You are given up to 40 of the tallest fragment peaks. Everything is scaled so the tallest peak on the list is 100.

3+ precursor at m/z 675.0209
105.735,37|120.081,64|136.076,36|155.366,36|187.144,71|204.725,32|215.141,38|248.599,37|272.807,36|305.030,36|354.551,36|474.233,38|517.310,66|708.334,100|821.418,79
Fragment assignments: 708.334 = b(6), 821.418 = b(7), 187.144 = internal LT-CO, 517.310 = y(5), 215.141 = internal LT, 474.233 = b(4), 136.076 = imm Y
Suggested sequence: RTESYAILTLENDAATVR
Probability correct: 0.60
Observed mass: 2022.041 Da

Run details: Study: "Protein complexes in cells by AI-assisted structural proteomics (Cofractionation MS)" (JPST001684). The sample was prepared from Bacillus subtilis subsp. subtilis str. 168. Conditions of this sample: strain: 168. The peptides result from digestion with trypsin. The spectra were recorded on Q Exactive.